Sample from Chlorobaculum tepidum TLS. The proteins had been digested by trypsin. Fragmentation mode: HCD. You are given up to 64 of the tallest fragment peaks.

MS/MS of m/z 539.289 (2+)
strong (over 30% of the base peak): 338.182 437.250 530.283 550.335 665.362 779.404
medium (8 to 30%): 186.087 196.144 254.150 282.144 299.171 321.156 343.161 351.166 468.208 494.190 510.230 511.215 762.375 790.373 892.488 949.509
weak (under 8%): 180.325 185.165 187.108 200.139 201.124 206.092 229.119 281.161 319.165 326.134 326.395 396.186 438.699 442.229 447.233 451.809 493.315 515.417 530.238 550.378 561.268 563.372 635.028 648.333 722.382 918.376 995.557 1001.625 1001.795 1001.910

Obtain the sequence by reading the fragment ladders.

The 2+ precursor at m/z 539.289 corresponds to a neutral mass of 1076.563 Da.

Take water plus a proton (19.018) as the start and read the y series from the C-terminus:
y2 338.182: +319.164 = a gap (could be R + Y, in either order)
y3 437.250: +99.068 = V
y4 550.335: +113.085 = L/I
y5 665.362: +115.027 = D
y6 779.404: +114.042 = N
y7 892.488: +113.084 = L/I
y8 949.509: +57.021 = G
Step from the last y ion to MH+: 128.06 = Q

b series read N-terminus first; origin at a proton (1.007):
b2 186.087: +185.080 = a gap (could be A + N, or G + Q, in either order)
b3 299.171: +113.084 = L/I

Result: QGLNDLV[gap 319.164], incomplete where a mass is shown. Mass does not tell L from I, so L stands for either.

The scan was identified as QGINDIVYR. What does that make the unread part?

The gap of 319.164 is YR, calculated 319.164.
The peptide's calculated mass is 1076.561 Da.

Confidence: 0.99
Explained peaks:
* 186.09 = b2+
* 201.12 = internal-DI-CO
* 229.12 = internal-DI
* 281.16 = b3-H2O+
* 282.14 = b3-NH3+
* 299.17 = b3+
* 321.16 = y2-NH3+
* 338.18 = y2+
* 343.16 = internal-IND
* 396.19 = b4-NH3+
* 437.25 = y3+
* 442.23 = internal-NDIV
* 510.23 = b5-H2O+
* 511.22 = b5-NH3+
* 530.28 = prec-H2O++
* 550.34 = y4+
* 648.33 = y5-NH3+
* 665.36 = y5+
* 722.38 = b7-H2O+
* 762.38 = y6-NH3+
* 779.40 = y6+
* 892.49 = y7+
* 949.51 = y8+